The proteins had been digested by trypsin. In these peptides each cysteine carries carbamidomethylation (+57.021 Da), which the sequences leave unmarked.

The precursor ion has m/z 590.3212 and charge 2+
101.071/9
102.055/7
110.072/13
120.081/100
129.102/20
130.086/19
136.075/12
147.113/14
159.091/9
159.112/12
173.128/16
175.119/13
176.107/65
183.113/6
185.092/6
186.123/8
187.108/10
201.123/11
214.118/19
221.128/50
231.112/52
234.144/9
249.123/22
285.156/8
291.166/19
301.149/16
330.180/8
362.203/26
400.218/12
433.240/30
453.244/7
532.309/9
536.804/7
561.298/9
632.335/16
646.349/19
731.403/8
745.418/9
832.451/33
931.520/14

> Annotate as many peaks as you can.
147.113 y1, 234.144 y2, 291.166 y3, 362.203 y4, 433.240 y5, 532.309 y6, 646.349 y7, 745.418 y8, 832.451 y9, 931.520 y10, 249.123 b2, 129.102 y1-H2O, 130.086 y1-NH3, 231.112 b2-H2O, 330.180 b3-H2O, 221.128 a2, 159.112 internal VS-CO, 173.128 internal TV-CO, 183.113 internal TV-H2O, 186.123 internal VN-CO, 187.108 internal VS, 201.123 internal TV, 214.118 internal VN, 285.156 internal NVA, 301.149 internal SVN, 400.218 internal VSVN, 120.081 imm. F

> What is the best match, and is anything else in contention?
FTVSVNVAAGSK (prob. 99%)

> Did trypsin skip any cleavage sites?
Zero missed sites.

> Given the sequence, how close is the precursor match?
Using the theoretical m/z of 590.3220, one obtains an error of -1.4 ppm.

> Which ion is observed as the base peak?
m/z 120.081 is imm. F: the immonium ion of phenylalanine.